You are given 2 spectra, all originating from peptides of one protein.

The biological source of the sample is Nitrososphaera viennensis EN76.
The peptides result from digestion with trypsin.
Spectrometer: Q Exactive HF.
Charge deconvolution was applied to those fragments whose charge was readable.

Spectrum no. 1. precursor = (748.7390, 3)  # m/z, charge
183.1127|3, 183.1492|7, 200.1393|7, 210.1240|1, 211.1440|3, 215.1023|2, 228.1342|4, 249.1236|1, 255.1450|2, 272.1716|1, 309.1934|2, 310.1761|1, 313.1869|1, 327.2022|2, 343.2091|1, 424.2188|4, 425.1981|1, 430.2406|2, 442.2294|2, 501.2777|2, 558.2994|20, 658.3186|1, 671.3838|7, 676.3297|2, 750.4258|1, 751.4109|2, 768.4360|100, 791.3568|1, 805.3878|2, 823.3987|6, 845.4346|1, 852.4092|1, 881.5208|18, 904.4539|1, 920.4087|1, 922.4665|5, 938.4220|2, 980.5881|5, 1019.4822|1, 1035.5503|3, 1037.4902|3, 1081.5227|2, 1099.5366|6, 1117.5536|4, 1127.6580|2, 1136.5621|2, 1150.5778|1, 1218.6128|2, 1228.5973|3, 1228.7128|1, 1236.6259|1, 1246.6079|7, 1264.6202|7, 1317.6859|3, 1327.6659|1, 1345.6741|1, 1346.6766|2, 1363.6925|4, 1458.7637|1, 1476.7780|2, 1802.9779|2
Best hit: QVVDPSKDFTFVLPIGASAPR
Posterior probability: 99%
Assignments:
int LP-CO 183.1492
a2 200.1393
b2-H2O 210.1240
int LP 211.1440
int VD 215.1023
b2 228.1342
int FT 249.1236
y2-NH3 255.1450
y2 272.1716
b3-H2O 309.1934
b3-NH3 310.1761
int PSK 313.1869
b3 327.2022
y3 343.2091
b4-H2O 424.2188
y4 430.2406
b4 442.2294
y5 501.2777
y6 558.2994
y7 671.3838
int PSKDFT 676.3297
y8-H2O 750.4258
y8-NH3 751.4109
y8 768.4360
b8-NH3 852.4092
y9 881.5208
y10 980.5881
b20^2 1035.5503
b10-H2O 1099.5366
b10 1117.5536
y11 1127.6580
y12 1228.7128
a11 1236.6259
b11-H2O 1246.6079
b11 1264.6202
b12-H2O 1345.6741
b12 1363.6925
b13-H2O 1458.7637
b13 1476.7780
y17 1802.9779

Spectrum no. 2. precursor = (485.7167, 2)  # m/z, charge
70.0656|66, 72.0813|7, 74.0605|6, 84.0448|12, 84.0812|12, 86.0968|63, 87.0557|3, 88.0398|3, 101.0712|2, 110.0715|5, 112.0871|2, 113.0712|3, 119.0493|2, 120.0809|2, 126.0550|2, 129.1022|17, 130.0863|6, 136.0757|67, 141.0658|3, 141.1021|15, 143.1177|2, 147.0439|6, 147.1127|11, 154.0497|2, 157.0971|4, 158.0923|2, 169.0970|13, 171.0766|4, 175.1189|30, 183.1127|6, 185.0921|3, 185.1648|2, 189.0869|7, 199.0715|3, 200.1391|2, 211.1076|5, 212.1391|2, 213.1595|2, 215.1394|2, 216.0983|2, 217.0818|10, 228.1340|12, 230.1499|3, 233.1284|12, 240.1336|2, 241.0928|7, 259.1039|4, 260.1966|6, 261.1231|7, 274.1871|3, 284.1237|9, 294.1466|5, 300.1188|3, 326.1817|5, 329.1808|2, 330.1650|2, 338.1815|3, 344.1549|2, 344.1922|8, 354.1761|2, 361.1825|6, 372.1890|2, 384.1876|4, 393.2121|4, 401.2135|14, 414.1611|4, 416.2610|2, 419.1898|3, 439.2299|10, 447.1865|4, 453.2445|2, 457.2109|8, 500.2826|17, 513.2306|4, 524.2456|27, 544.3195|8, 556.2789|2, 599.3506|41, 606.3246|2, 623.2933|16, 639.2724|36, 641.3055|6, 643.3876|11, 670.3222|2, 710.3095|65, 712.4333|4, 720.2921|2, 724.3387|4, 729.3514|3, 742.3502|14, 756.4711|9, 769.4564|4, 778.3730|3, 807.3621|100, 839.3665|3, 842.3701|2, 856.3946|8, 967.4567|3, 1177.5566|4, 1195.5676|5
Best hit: YPADYADR
Posterior probability: 99%
Assignments:
imm. P 70.0656
imm. D 88.0398
imm. R-NH3 112.0871
imm. Y 136.0757
int PA-CO 141.1021
y1-NH3 158.0923
int PA 169.0970
y1 175.1189
a2 233.1284
b2 261.1231
int PAD 284.1237
y3-NH3 344.1549
y3 361.1825
a4 419.1898
b4 447.1865
y4 524.2456
y5 639.2724
y6 710.3095
y7 807.3621

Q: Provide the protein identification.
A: Uncharacterized protein (NVIE_016740, A0A060HS03).

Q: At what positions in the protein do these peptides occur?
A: YPADYADR (1058-1065), QVVDPSKDFTFVLPIGASAPR (1068-1088).

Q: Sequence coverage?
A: 29 out of 1202 residues (2%).